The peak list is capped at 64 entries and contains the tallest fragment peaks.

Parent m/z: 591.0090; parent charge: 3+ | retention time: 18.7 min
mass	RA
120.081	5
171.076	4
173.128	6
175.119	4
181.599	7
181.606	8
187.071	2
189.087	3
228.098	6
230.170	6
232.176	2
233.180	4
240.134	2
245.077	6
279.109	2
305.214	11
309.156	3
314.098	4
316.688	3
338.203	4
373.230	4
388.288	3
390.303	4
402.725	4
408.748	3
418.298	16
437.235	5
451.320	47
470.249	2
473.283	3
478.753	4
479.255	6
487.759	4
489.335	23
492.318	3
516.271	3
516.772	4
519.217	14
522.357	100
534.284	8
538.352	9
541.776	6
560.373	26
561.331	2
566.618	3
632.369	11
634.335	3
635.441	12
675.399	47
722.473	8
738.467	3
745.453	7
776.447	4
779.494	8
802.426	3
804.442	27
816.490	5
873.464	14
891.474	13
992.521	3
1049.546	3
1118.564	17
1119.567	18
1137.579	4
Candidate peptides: {"[TMTpro]-LAADESTGSIAK[TMTpro]": "99%"}
Chemical formula: C64[13C]14H133N15[15N]4O26
Calculated monoisotopic mass: 1770.0020 Da
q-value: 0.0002
Measured neutral mass: 1770.005 Da
Termini: one end was not made by the enzyme
Assigned peaks: 451.320 [y1], 522.357 [y2], 635.441 [y3], 722.473 [y4], 779.494 [y5], 418.298 [b1], 489.335 [b2], 560.373 [b3], 675.399 [b4], 804.442 [b5], 891.474 [b6], 992.521 [b7], 1049.546 [b8], 873.464 [b6-H2O], 1118.564 [b9-H2O], 390.303 [a1], 776.447 [a5], 171.076 [int(ST-H2O)], 187.071 [int(AD)], 189.087 [int(ST)], 245.077 [int(DE)], 305.214 [intact tag], 1119.567 [b9-H2O M+1]

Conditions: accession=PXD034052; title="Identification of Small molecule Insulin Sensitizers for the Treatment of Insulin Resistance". Species of origin: Mus musculus. Recorded for this sample: multiplex: pooled TMTpro-16plex channels of mixed experimental conditions. Peptides were produced with trypsin as the protease. The measurements used Orbitrap Eclipse as the mass spectrometer and HCD for fragmentation.